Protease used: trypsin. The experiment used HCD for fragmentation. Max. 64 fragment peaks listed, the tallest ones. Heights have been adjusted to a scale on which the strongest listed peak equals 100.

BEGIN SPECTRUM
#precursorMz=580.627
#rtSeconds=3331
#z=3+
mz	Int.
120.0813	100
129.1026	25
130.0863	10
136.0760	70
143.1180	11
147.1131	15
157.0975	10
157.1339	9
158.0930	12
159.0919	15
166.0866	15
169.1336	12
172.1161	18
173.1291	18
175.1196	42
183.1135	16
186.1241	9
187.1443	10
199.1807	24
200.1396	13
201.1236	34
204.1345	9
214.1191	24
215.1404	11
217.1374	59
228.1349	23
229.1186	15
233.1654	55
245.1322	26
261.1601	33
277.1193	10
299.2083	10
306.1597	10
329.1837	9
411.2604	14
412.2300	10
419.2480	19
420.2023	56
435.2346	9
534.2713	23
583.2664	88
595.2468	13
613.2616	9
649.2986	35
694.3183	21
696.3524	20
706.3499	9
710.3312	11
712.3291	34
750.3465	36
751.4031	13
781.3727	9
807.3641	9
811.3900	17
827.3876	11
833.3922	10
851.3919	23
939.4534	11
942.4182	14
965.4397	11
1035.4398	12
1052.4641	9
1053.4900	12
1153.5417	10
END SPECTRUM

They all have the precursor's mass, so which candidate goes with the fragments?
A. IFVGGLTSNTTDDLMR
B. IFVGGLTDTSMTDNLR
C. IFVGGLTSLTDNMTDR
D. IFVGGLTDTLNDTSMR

IFVGGLTSNTTDDLMR, option A.

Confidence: 0.99
Fragment ions: 120.0813 (immonium F); 158.0930 (y1-NH3); 175.1196 (y1); 214.1191 (internal VGG); 228.1349 (internal GGL); 233.1654 (a2); 261.1601 (b2); 306.1597 (y2); 329.1837 (internal GGLT); 419.2480 (y3); 534.2713 (y4); 649.2986 (y5); 750.3465 (y6); 851.3919 (y7); 965.4397 (y8); 1035.4398 (y9-NH3); 1052.4641 (y9)